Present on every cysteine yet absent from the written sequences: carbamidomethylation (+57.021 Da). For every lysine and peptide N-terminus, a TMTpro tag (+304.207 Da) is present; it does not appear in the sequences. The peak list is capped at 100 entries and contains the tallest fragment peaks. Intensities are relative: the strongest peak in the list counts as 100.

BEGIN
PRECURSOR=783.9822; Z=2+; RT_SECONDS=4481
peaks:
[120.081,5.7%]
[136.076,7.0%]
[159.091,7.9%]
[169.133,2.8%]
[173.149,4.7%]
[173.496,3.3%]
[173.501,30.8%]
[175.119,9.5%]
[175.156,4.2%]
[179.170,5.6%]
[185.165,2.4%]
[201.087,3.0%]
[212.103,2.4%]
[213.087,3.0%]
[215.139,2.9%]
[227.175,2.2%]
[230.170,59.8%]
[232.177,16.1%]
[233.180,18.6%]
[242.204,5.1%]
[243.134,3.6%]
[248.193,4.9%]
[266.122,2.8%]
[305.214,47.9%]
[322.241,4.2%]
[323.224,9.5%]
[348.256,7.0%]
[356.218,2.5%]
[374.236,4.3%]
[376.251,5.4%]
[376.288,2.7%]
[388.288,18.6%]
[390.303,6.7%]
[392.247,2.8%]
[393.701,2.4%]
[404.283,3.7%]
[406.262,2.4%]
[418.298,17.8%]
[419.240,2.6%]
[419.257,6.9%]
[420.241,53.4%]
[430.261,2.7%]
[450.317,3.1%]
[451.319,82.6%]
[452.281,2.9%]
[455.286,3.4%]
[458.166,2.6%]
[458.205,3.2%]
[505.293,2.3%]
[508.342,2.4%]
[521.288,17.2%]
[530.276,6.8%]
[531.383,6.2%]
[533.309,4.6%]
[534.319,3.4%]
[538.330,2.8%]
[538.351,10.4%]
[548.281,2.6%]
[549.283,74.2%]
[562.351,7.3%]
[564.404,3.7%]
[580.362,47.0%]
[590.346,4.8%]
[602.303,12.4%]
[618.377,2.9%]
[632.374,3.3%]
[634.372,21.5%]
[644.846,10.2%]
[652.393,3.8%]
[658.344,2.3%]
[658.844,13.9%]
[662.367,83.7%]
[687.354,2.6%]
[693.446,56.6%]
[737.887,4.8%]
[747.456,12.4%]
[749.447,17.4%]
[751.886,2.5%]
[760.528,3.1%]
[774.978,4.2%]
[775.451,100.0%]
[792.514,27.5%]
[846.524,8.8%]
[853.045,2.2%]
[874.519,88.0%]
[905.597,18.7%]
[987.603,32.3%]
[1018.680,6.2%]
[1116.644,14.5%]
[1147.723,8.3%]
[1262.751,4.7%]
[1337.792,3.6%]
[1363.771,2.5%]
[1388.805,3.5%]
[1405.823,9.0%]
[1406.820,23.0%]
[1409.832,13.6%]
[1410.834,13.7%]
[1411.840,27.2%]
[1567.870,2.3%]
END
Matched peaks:
* 451.319 = y1
* 580.362 = y2
* 693.446 = y3
* 792.514 = y4
* 905.597 = y5
* 1018.680 = y6
* 1147.723 = y7
* 420.241 = b1
* 549.283 = b2
* 662.367 = b3
* 775.451 = b4
* 874.519 = b5
* 987.603 = b6
* 1116.644 = b7
* 562.351 = y2-H2O
* 392.247 = a1
* 521.288 = a2
* 634.372 = a3
* 747.456 = a4
* 846.524 = a5
* 774.978 = precursor-H2O^2
* 215.139 = int EI-CO
* 227.175 = int IL
* 243.134 = int EI
* 356.218 = int EIL
* 455.286 = int EILV
* 305.214 = intact tag
Proposed peptide: DEILVIEK - 0.99
Chemical formula: C59[13C]14H125N11[15N]4O21 | Monoisotopic mass: 1565.9526 Da | Mass error: -1.7 ppm | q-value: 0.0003 | Protein: Sorting nexin 25 (Snx25, A0A8I5ZS17) | Measured neutral mass: 1565.950 Da | Stretches of unproven order: none

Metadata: Organism(s): Rattus norvegicus. Conditions of this sample: material: whole brain. Protein digestion was performed with trypsin. The instrument in this experiment was Orbitrap Fusion; ions were fragmented by HCD.